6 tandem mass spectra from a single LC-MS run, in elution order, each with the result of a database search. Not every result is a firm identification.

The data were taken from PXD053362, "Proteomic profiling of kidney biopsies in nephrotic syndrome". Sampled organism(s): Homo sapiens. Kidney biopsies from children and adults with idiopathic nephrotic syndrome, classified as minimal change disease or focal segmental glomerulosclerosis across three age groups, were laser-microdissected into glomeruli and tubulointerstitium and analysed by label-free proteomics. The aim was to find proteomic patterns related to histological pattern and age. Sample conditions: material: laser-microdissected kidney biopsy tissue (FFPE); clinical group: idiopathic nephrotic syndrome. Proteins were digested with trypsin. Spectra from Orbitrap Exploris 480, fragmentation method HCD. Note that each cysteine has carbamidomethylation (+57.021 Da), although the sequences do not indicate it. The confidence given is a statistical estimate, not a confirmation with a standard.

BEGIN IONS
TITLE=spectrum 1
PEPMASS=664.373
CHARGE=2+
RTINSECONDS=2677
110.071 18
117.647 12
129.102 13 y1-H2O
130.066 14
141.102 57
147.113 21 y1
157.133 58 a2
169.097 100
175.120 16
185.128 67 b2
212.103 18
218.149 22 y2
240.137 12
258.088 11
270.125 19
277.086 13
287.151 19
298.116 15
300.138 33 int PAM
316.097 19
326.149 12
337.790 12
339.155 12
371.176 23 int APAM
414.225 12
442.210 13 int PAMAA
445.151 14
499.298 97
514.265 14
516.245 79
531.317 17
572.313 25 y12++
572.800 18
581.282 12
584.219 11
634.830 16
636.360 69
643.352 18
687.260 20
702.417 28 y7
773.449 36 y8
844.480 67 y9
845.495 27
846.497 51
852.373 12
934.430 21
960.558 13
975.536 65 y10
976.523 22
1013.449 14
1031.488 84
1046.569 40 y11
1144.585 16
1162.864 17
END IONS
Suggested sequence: IAPAMAAGNTVIAK (prob. 99%)
Molecular formula: C58H102N16O17S; Share of listed intensity explained: 33%; Bond coverage: 8 of 13; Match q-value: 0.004; Precursor neutral mass: 1326.731 Da

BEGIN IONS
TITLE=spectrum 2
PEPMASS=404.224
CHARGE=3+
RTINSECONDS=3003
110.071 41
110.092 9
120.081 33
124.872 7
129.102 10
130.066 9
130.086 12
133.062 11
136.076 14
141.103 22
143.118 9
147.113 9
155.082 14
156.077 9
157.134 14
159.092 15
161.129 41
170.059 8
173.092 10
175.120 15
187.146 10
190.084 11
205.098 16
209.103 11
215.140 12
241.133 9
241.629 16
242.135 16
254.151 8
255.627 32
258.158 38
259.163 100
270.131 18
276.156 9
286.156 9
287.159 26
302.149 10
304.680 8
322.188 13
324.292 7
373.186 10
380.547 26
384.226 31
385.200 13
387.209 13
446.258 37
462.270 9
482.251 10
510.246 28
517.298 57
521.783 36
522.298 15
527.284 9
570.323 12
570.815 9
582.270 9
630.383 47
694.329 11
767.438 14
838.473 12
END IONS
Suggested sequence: no confident match
Precursor neutral mass: 1209.650 Da

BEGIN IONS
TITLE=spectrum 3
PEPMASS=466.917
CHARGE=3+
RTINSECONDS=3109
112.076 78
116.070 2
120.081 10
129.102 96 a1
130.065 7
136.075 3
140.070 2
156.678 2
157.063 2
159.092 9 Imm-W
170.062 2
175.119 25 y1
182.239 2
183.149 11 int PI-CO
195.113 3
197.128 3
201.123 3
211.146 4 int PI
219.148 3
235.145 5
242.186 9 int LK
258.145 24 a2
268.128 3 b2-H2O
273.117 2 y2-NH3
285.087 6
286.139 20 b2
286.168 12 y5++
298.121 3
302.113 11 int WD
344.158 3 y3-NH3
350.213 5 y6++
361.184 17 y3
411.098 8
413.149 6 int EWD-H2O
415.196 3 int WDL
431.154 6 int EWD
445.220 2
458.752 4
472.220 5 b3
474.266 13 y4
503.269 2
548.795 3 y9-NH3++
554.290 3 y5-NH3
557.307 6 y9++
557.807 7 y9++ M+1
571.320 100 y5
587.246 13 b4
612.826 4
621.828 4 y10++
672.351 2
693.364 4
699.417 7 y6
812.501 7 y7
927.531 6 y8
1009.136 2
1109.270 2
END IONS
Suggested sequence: K[Formyl]EWDLKPIADR (prob. 65%); [Formyl]-KEWDLKPIADR (prob. 25%)
Precursor neutral mass: 1397.729 Da

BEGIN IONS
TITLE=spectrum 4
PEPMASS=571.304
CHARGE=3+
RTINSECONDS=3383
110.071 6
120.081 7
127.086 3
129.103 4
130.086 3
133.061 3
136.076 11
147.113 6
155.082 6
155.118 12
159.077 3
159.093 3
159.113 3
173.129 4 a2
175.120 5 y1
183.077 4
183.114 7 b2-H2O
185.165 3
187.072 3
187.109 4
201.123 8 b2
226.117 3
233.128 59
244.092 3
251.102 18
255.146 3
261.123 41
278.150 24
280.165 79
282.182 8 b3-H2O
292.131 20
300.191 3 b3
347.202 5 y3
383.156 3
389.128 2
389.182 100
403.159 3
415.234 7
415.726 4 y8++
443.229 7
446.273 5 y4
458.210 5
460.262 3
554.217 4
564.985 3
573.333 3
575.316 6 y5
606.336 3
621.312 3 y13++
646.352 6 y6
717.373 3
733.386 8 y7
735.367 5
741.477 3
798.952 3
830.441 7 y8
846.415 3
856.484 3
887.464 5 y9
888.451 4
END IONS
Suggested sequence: LSVLGPAGEGPSAEVTAR with an M+1 precursor (prob. 90%)
Molecular formula: C73H123N21O26; Share of listed intensity explained: 15%; Bond coverage: 11 of 17; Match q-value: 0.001; Precursor neutral mass: 1710.890 Da (M+1 peak)

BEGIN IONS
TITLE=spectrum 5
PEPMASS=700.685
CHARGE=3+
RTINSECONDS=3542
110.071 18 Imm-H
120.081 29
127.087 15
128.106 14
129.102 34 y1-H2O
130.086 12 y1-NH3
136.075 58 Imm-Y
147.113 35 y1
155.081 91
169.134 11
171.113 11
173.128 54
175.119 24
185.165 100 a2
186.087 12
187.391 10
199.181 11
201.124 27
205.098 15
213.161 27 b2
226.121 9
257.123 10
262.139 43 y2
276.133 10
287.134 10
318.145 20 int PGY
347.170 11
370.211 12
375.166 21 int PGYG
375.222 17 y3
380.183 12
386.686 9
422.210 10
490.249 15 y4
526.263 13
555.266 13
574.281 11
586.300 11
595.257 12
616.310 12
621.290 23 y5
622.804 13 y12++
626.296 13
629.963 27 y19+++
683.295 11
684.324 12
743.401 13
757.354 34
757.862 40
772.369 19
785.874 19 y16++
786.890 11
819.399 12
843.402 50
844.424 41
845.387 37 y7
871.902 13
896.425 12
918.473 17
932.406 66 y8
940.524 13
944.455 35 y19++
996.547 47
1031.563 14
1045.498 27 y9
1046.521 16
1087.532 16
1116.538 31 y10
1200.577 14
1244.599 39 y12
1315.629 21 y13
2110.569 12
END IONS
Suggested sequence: IVPGYGPTAGAAISSHMDIDK (prob. 99%)
Molecular formula: C92H146N24O30S; Share of listed intensity explained: 45%; Bond coverage: 13 of 20; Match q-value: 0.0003; Precursor neutral mass: 2099.033 Da

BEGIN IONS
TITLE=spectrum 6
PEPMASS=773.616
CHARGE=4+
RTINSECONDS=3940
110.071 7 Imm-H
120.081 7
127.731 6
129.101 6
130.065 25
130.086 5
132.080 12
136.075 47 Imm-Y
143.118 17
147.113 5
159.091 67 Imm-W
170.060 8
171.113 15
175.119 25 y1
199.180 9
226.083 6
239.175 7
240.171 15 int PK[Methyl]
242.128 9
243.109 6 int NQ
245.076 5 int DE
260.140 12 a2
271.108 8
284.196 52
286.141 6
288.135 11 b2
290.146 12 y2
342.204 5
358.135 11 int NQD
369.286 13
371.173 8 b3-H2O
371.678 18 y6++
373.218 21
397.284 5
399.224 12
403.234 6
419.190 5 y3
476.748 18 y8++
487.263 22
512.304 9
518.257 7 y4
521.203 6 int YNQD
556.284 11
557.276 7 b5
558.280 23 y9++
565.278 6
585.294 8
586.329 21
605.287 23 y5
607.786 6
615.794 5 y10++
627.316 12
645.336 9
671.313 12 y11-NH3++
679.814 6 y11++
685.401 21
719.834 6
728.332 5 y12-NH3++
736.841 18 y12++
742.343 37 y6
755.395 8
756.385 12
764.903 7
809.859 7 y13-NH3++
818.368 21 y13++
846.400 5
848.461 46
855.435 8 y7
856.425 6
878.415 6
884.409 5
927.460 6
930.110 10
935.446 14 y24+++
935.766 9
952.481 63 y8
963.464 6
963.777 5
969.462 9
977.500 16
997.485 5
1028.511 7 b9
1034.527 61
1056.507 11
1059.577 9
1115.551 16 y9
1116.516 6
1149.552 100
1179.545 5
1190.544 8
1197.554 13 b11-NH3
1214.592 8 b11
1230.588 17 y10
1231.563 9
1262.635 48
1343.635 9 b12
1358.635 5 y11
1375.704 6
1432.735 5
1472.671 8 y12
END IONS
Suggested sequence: WTTAPK[Methyl]PTMADELYNQDYPIHSVEDR (prob. 45%); WTTAPKPTMAD[Methyl]ELYNQDYPIHSVEDR (prob. 30%); WTTAPKPTMADE[Methyl]LYNQDYPIHSVEDR (prob. 5%)
Precursor neutral mass: 3090.435 Da